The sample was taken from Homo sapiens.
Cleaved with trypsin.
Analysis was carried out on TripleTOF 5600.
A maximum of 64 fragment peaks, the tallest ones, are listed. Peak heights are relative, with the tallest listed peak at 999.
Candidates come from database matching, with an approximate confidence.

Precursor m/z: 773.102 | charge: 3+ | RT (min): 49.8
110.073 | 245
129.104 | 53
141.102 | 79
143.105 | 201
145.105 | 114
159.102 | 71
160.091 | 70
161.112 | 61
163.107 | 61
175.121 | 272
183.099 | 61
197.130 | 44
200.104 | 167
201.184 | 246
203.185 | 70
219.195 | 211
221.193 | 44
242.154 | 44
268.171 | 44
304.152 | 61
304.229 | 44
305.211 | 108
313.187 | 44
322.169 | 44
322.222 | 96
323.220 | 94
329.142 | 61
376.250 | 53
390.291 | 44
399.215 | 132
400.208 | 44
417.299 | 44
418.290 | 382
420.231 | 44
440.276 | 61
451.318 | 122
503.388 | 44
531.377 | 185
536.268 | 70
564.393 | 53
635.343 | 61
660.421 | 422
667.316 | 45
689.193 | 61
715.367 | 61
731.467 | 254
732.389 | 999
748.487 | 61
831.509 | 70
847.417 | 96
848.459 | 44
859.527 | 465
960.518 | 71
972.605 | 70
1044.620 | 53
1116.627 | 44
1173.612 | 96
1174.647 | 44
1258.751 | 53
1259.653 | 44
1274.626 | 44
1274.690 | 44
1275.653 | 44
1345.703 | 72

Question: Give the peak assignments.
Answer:
| m/z | ion |
|---|---|
| 110.073 | imm(H) |
| 175.121 | y1 |
| 197.130 | int. PV |
| 200.104 | int. AQ |
| 305.211 | tag ion |
| 313.187 | int. AQI |
| 399.215 | y3 |
| 418.290 | b1 |
| 503.388 | a2 |
| 531.377 | b2 |
| 536.268 | y4 |
| 635.343 | y5 |
| 660.421 | b3 |
| 715.367 | y6-NH3 |
| 731.467 | b4 |
| 732.389 | y6 |
| 847.417 | y7 |
| 859.527 | b5 |
| 960.518 | y8 |
| 972.605 | b6 |
| 1173.612 | y11 |
| 1258.751 | b10 |
| 1345.703 | y13 |

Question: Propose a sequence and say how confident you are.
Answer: (itraq8)-LLEAQIATGGVIDPVHSHR (very high)

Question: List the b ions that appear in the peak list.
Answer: b1, b2, b3, b4, b5, b6 and b10.

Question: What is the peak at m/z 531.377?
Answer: Ion: b2. m/z: 531.377. Corresponds to the first 2 residues (LL), charge 1+.